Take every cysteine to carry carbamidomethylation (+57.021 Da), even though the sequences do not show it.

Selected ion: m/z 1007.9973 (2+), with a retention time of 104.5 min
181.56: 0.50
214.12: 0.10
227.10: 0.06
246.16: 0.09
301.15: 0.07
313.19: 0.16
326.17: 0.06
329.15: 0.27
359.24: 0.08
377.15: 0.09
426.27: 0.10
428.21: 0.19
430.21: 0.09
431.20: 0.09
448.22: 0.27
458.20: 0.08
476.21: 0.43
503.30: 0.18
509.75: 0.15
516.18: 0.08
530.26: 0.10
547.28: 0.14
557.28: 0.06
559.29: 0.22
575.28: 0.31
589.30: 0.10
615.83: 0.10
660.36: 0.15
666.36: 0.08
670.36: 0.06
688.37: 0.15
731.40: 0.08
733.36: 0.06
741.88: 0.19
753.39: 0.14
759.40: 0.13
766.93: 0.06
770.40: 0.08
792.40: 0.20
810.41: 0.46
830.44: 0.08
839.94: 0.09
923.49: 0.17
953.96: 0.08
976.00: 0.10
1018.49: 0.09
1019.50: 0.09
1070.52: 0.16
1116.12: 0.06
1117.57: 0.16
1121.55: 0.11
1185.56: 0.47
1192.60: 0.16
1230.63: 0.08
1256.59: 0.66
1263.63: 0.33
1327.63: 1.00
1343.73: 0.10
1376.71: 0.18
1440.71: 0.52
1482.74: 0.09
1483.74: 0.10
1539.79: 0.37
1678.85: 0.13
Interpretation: FDGGVVIAADM(ox)LGSYGSLAR
Estimated confidence: near certain
Modified residues: oxidation on M11
Molecular formula: C88H139N23O29S
Calculated monoisotopic mass: 2013.9830 Da
Precursor error: -1.5 ppm
Bonds covered: 14 of 19
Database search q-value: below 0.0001
Observed mass: 2013.980 Da
Residues the ladder does not order: F1-G4, G16-S17, A19-R20
Explained peaks: 1327.63 = y(13); 1256.59 = y(12); 1440.71 = y(14); 1185.56 = y(11); 810.41 = y(8); 476.21 = b(5); 1539.79 = y(15); 1263.63 = y(13)-CH4SO; 575.28 = b(6); 329.15 = DGGV internal; 448.22 = a(5); 792.40 = y(8)-H2O; 1376.71 = y(14)-CH4SO; 503.30 = y(5); 923.49 = y(9); 1070.52 = y(10); 1192.60 = y(12)-CH4SO; 313.19 = GGVV internal; 688.37 = b(7); 753.39 = y(7); 547.28 = a(6); 1678.85 = y(17)-NH3; 759.40 = b(8); 976.00 = precursor-CH4SO^2+; 214.12 = GGV internal; 246.16 = y(2); 377.15 = b(4); 839.94 = y(17)-NH3^2+; 359.24 = y(3); 458.20 = b(5)-H2O; 770.40 = y(15)^2+; 666.36 = y(6); 830.44 = b(9); 557.28 = b(6)-H2O; 670.36 = b(7)-H2O

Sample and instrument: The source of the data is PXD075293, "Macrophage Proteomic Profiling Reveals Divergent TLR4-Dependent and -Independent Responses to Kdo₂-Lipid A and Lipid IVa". The sample originates from Mus musculus. Experimental condition: strain: immortalized bone-marrow-derived macrophages (iBMDM); material: cells; genotype: wild type; treatment: Pam3CSK4 priming then transfected Kdo2-lipid A (double stimulation); time: 6 h priming then 24 h transfection. Digestion protease: trypsin. Spectra from LTQ Orbitrap Elite, fragmentation method HCD.